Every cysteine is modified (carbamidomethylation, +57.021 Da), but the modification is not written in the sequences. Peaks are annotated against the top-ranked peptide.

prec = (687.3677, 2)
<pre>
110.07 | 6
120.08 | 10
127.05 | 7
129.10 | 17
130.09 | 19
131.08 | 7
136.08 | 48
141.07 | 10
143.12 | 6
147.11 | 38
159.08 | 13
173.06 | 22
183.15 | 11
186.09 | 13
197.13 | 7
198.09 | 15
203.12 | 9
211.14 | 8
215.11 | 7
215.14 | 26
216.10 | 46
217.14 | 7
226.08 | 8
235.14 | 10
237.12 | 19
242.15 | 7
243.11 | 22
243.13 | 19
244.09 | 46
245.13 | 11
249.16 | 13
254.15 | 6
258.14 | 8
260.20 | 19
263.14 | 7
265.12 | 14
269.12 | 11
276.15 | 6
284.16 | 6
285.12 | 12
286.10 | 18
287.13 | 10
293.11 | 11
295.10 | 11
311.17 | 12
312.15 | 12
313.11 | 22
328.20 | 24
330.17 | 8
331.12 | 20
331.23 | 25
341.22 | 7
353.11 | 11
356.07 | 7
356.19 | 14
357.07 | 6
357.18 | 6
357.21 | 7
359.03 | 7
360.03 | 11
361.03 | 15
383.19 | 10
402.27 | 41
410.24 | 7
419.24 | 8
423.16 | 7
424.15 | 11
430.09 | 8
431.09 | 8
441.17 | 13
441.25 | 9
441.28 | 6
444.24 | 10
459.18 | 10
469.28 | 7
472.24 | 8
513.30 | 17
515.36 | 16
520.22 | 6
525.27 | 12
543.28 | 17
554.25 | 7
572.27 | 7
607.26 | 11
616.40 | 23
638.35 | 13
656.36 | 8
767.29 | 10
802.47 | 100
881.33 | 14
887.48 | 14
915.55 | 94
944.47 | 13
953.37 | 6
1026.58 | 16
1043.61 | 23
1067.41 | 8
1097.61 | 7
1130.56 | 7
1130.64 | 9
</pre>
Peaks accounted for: 802.47 y8, 915.55 y9, 244.09 b3, 216.10 a3, 402.27 y4, 147.11 y1, 215.14 int(TI), 331.23 y3, 1043.61 y10, 616.40 y6, 173.06 b2, 313.11 b4-H2O, 331.12 b4, 130.09 y1-NH3, 260.20 y2, 129.10 y1-H2O, 513.30 y10-H2O++, 515.36 y5, 1026.58 y10-NH3, 159.08 int(AS), 441.17 b5-H2O, 269.12 int(ASQ-H2O), 459.18 b5, 141.07 int(AS-H2O), 287.13 int(ASQ), 1130.64 y11, 226.08 b3-H2O, 357.21 int(ATIA), 131.08 int(AS-CO), 197.13 int(TI-H2O), 572.27 b6, 242.15 int(QL), 554.25 b6-H2O, 357.18 int(QLD)
Candidate: GDASQLDATIAAIK, probability 99%
Molecular formula: C58H100N16O22 | Calculated monoisotopic mass: 1372.7198 Da | Precursor error: +0.8 ppm | Share of listed intensity explained: 51% | Protein: 5-methyltetrahydropteroyltriglutamate--homocysteine S-methyltransferase (A0A0F7SQW7) | Protein positions: 274-287 | Measured neutral mass: 1372.721 Da
Probably co-isolated: GGAGILMVYENANCSDEEK (3+), giving 186.09 b3, 243.11 b4, 276.15 y2, 356.19 b5, 469.28 b6, 520.22 y4, 607.26 y5, 767.29 y6, 881.33 y7

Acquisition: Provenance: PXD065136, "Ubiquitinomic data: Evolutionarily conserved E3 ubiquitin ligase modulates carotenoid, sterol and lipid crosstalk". The sample is from Phaffia rhodozyma. Sample conditions: strain: CBS 6938; material: cells; time: 12 h culture; extract: K-ε-GG ubiquitin remnant peptide enrichment. Enzyme: trypsin. Precursors were fragmented using HCD; instrument: Q Exactive HF-X.